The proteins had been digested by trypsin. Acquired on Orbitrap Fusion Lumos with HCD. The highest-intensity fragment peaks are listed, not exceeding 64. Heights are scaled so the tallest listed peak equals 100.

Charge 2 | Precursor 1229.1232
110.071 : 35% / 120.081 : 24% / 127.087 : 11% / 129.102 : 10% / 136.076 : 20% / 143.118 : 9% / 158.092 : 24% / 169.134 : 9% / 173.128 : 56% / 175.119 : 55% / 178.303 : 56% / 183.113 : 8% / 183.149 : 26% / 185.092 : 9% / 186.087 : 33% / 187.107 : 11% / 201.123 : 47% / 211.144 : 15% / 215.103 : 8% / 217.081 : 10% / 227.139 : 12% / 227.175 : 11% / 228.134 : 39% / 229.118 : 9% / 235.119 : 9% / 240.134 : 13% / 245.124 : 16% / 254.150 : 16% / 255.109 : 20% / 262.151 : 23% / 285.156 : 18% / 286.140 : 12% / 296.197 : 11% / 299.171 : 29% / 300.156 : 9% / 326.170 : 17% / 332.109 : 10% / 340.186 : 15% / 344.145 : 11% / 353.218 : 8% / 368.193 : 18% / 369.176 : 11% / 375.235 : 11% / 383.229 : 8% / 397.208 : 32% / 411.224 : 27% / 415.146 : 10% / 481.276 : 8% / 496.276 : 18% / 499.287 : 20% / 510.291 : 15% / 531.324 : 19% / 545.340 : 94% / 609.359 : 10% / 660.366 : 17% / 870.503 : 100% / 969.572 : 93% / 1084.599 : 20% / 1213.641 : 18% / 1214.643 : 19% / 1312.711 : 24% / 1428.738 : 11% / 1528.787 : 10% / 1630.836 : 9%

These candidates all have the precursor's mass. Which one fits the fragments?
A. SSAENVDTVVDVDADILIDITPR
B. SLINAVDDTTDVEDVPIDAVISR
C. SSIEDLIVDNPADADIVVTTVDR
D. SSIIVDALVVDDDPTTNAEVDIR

Best fit: B
The counts of b and y ions that match are 1 for A, 13 for B, 1 for C and 1 for D.

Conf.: firm, 99%
Peaks accounted for:
870.50: y8
545.34: y5
969.57: y9
173.13: a2
175.12: y1
201.12: b2
228.13: IN internal
186.09: NA internal
397.21: PIDA internal
299.17: INA internal
411.22: b4-NH3
183.15: PI-CO internal
158.09: y1-NH3
1312.71: y12
262.15: y2
499.29: b5
1084.60: y10
1214.64: y11 M+1
496.28: PIDAV internal
285.16: NAV internal
1213.64: y11
326.17: PID internal
660.37: y6
245.12: y2-NH3
211.14: PI internal
286.14: AVD internal
187.11: VD-CO internal
227.18: LI internal
296.20: b3-H2O
375.24: y3
344.15: DVE internal
332.11: DDT internal
609.36: PIDAVI internal
217.08: DT internal
1528.79: y14
229.12: VE internal
300.16: IDA internal
183.11: b2-H2O
481.28: b5-H2O
215.10: VD internal